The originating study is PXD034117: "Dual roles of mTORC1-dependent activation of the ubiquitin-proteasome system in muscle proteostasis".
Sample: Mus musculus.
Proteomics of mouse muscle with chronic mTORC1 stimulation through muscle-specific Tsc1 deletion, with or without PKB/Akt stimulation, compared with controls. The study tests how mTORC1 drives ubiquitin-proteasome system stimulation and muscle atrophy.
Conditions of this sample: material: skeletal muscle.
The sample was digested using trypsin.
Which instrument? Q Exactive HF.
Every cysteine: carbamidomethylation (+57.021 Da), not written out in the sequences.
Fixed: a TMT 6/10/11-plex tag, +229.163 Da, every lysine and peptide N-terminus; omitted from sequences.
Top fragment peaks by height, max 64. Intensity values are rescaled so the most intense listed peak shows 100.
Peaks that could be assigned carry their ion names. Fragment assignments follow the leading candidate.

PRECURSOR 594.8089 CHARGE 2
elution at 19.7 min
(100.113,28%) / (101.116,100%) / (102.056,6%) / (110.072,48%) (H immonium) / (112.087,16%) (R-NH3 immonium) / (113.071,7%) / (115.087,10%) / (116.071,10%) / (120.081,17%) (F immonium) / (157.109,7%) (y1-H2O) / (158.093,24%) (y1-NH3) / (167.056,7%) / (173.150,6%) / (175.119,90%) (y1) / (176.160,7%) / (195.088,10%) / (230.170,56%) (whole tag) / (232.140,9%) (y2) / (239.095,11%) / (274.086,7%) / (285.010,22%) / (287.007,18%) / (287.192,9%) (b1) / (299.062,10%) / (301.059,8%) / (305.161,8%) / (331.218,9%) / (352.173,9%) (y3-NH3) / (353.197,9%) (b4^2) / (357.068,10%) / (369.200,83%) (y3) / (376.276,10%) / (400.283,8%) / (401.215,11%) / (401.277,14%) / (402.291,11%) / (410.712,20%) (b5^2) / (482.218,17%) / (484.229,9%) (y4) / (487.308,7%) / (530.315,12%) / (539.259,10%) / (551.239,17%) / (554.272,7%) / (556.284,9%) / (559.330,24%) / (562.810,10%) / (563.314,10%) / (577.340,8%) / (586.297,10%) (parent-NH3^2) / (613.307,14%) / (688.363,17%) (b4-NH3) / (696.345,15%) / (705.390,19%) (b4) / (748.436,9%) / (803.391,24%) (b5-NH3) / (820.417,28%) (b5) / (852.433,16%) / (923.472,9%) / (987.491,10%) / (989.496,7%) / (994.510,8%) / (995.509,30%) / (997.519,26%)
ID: GRFDDHGR
Estimated confidence: 0.95
Elemental formula: C47[13C]4H78N17[15N]O15; Mass error: +2.8 ppm; Bond coverage: 5 of 7; Observed mass: 1187.603 Da